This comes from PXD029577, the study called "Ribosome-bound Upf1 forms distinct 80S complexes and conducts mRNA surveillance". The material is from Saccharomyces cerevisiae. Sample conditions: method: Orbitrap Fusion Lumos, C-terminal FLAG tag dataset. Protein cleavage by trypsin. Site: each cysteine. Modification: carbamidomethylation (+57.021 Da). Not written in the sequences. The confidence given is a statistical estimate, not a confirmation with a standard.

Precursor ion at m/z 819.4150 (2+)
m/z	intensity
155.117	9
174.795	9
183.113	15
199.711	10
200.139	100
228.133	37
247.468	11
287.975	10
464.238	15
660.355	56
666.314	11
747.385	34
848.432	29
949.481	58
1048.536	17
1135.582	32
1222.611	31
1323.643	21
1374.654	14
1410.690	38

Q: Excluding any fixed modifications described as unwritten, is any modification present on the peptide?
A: Negative.

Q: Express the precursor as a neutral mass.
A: Applying (m/z − 1.00728) × 2 yields 1636.815 Da.

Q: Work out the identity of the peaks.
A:
mz,ion
464.24,y4
660.36,y6 +PV
747.39,y7 +S
848.43,y8 +T
949.48,y9 +T
1135.58,y11 +SV
1222.61,y12 +S
1410.69,y14 +ST
228.13,b2 +NI
200.14,a2

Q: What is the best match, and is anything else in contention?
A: NISTSSVTTSPVESTK [99%]

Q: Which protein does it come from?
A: Protein MON2 (MON2, P48563), residues 562 to 577.